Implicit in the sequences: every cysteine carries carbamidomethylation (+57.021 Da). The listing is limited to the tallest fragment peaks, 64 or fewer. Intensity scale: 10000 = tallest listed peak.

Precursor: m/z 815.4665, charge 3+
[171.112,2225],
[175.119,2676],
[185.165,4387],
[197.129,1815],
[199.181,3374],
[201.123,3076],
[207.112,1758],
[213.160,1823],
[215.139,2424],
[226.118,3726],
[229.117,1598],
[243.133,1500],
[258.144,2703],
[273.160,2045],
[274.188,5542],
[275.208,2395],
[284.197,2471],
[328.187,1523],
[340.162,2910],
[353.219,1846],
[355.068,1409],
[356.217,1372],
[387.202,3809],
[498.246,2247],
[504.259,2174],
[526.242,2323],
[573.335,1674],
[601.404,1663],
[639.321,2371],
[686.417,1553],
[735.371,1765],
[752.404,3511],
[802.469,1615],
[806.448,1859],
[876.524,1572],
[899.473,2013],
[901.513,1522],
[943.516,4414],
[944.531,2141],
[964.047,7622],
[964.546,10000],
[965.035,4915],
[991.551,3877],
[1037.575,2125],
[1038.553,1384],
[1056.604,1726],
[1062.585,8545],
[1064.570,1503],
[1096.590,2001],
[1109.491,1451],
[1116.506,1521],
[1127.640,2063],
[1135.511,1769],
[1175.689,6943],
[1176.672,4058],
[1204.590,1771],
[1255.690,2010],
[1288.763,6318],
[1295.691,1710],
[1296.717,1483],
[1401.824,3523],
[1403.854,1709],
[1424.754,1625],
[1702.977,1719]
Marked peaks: b2 (171.112), int GLS (258.144), y2 (275.208), b3 (284.197), int PQN (340.162), b4-H2O (353.219), int PQNW (526.242), y5 (601.404), int PQNWL (639.321), int PQNWLL (752.404), y7 (876.524), y16 2+ (964.047), y16 2+ M+1 (964.546), y8 (991.551), y17 2+ (1037.575), y9 (1062.585), y10 (1175.689), y11 (1288.763), y12 (1401.824)
Candidate sequences:
1. LGLSFPQNWLLIADQFNIVKK (prob. 90%)
Theoretical neutral mass: 2443.3628 Da
Cleavages seen: 12 of 20
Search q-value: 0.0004
From protein: Spore peptidoglycan hydrolase (BATR1942_18690, A0ABN3ZFU9)
Location: 403-423
Organism: Bacillus atrophaeus
Neutral mass: 2443.378 Da

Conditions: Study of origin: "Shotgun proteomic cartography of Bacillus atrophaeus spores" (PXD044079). The sample under study is from Bacillus atrophaeus ATCC 9372. The sample: strain: ATCC 9372; material: spores; extract: SDS-PAGE single band, trypsin digest. Protein digestion was performed with trypsin. Mass spectrometer used: Q Exactive HF.